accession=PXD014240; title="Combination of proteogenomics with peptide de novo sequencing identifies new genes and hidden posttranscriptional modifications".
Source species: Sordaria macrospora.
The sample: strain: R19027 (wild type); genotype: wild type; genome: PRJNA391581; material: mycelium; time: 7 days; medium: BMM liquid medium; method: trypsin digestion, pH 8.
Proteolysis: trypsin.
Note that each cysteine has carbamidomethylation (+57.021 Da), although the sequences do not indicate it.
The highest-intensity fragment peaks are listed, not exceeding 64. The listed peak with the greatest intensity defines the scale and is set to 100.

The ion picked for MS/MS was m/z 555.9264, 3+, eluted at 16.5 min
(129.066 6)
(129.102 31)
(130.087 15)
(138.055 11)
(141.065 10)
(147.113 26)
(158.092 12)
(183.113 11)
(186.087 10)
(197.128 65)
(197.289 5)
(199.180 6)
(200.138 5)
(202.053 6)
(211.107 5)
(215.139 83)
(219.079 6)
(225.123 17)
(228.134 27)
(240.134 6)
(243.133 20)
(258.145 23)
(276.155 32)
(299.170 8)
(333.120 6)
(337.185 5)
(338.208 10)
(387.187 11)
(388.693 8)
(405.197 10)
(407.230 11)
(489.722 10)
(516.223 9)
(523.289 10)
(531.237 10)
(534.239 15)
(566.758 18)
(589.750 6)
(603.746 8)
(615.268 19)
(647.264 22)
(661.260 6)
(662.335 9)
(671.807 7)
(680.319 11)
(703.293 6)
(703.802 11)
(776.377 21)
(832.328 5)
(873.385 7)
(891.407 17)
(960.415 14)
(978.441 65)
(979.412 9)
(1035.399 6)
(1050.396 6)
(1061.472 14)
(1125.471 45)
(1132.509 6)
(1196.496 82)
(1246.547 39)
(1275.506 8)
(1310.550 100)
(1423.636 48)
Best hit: ELLNAM[+15.9949]SDNKEEEK [confident, 99%]
Mods: oxidation on M6; Calculated monoisotopic mass: 1664.7563 Da; Error: +0.6 ppm; Matched intensity: 77%; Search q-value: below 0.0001; Taxon: Sordaria macrospora
Fragment ions: 1310.550 [y11], 215.139 [a2], 1196.496 [y10], 978.441 [y8], 1423.636 [y12], 1125.471 [y9], 1246.547 [y11-CH4SO], 276.155 [y2], 129.102 [y1-H2O], 228.134 [internal LN], 147.113 [y1], 258.145 [y2-H2O], 647.264 [y11-NH3^2+], 776.377 [y6], 243.133 [b2], 225.123 [b2-H2O], 891.407 [y7], 130.087 [y1-NH3], 534.239 [y4], 1061.472 [y9-CH4SO], 960.415 [y8-H2O], 158.092 [internal NA-CO], 703.802 [y12-NH3^2+], 387.187 [y3-H2O], 186.087 [internal NA], 489.722 [y8^2+], 523.289 [b5-H2O], 338.208 [b3-H2O], 405.197 [y3], 662.335 [y5], 516.223 [y4-H2O], 299.170 [internal LNA], 388.693 [y6^2+], 873.385 [y7-H2O], 1132.509 [y10-CH4SO], 219.079 [internal AM[+15.9949]], 333.120 [internal NAM[+15.9949]], 589.750 [y10-H2O^2+], 200.138 [internal LN-CO]